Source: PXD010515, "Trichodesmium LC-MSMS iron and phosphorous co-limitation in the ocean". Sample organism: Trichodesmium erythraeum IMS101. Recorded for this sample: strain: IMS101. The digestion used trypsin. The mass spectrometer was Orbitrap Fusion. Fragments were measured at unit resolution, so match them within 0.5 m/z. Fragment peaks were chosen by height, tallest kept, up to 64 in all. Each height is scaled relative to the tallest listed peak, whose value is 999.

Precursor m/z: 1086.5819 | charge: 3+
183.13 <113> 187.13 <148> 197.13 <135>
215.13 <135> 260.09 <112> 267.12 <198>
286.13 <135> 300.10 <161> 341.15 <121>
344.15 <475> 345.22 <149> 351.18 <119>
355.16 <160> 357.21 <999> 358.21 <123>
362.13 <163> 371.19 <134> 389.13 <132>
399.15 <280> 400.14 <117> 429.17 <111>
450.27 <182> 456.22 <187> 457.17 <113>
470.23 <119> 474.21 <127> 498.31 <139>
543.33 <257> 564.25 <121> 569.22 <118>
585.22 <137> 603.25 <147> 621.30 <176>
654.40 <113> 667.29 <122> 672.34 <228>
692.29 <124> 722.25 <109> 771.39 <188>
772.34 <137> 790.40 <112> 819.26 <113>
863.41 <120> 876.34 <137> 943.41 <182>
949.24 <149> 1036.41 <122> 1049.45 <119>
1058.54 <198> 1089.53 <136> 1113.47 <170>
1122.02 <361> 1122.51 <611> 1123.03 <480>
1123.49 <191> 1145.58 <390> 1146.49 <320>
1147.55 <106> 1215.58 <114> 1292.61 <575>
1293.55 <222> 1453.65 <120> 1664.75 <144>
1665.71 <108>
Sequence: VGELVIEAGFPPGVVNILSGYGPTAGAAISHHK
Confidence: highly likely, 90%
Modifications: none
Formula: C149H233N39O43
Mass error: -0.2 ppm
Matched intensity: 25%
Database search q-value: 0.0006
From protein: Aldehyde dehydrogenase (Acceptor) (Tery_2599, Q111M9)
Protein positions: 199-231
Taxon: Trichodesmium erythraeum
Observed mass: 3256.724 Da
Peak labels:
183.13 <113>[unassigned] 187.13 <148>[unassigned] 197.13 <135>[unassigned]
215.13 <135>[unassigned] 260.09 <112>[unassigned] 267.12 <198>[y(2)-NH3]
286.13 <135>[b(3)] 300.10 <161>[unassigned] 341.15 <121>[unassigned]
344.15 <475>[unassigned] 345.22 <149>[unassigned] 351.18 <119>[unassigned]
355.16 <160>[unassigned] 357.21 <999>[unassigned] 358.21 <123>[unassigned]
362.13 <163>[unassigned] 371.19 <134>[unassigned] 389.13 <132>[unassigned]
399.15 <280>[b(4)] 400.14 <117>[unassigned] 429.17 <111>[unassigned]
450.27 <182>[unassigned] 456.22 <187>[unassigned] 457.17 <113>[unassigned]
470.23 <119>[a(5)] 474.21 <127>[unassigned] 498.31 <139>[b(5)]
543.33 <257>[unassigned] 564.25 <121>[unassigned] 569.22 <118>[unassigned]
585.22 <137>[unassigned] 603.25 <147>[y(5)-H2O] 621.30 <176>[y(5)]
654.40 <113>[unassigned] 667.29 <122>[unassigned] 672.34 <228>[unassigned]
692.29 <124>[y(6)] 722.25 <109>[unassigned] 771.39 <188>[unassigned]
772.34 <137>[unassigned] 790.40 <112>[b(16)²⁺] 819.26 <113>[unassigned]
863.41 <120>[unassigned] 876.34 <137>[unassigned] 943.41 <182>[unassigned]
949.24 <149>[unassigned] 1036.41 <122>[unassigned] 1049.45 <119>[unassigned]
1058.54 <198>[unassigned] 1089.53 <136>[y(11)] 1113.47 <170>[unassigned]
1122.02 <361>[unassigned] 1122.51 <611>[y(23)²⁺] 1123.03 <480>[unassigned]
1123.49 <191>[unassigned] 1145.58 <390>[unassigned] 1146.49 <320>[unassigned]
1147.55 <106>[unassigned] 1215.58 <114>[unassigned] 1292.61 <575>[y(13)-NH3]
1293.55 <222>[y(13)-NH3 isotope] 1453.65 <120>[y(15)] 1664.75 <144>[unassigned]
1665.71 <108>[unassigned]